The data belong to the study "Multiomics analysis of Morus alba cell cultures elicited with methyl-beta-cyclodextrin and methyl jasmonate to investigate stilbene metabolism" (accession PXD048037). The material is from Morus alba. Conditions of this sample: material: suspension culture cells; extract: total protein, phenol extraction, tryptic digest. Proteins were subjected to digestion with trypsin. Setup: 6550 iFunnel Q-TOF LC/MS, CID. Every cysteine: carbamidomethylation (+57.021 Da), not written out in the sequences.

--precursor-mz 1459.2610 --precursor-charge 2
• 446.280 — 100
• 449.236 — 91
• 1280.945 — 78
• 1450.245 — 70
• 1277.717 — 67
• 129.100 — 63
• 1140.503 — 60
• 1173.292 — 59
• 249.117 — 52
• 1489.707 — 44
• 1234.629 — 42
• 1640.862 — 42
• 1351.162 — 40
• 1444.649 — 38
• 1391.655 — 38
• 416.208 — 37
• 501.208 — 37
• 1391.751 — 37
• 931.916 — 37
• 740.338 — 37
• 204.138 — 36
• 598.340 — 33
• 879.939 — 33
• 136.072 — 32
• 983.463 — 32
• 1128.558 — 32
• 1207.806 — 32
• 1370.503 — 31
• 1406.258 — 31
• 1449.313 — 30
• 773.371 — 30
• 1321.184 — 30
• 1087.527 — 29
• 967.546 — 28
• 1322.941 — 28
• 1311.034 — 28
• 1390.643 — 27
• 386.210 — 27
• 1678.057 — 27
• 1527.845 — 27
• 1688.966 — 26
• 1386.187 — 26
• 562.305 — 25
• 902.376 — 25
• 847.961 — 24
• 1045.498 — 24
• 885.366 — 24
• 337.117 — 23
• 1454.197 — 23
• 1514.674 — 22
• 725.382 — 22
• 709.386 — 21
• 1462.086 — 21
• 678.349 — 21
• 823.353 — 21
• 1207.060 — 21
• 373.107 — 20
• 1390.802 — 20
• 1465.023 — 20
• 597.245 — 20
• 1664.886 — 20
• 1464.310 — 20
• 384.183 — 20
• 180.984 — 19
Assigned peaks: 449.236 y5+ | 1277.717 y12+ | 1390.802 y13+ +L | 1527.845 y14+ +H | 1664.886 y15+ +H | 1321.184 y25++ | 740.338 b7+ | 1140.503 b11+ | 1390.643 b13+ +LH | 1386.187 b26++ | 129.100 y1-H2O+ | 823.353 b8-H2O+ | 1450.245 precursor-H2O++ | 1391.655 b13+ iso1
Match: YLGGDSFTLADLHHLPTIQYLLGSSAK (probable)
Error: +1.8 ppm; Bonds covered: 9 of 26; Protein: glutathione transferase (L484_009075, W9QWQ9); Protein positions: 158-184; Order not shown by the fragments: Y1-L2, G3-F7, T8-D11, P16-L22, G23-A26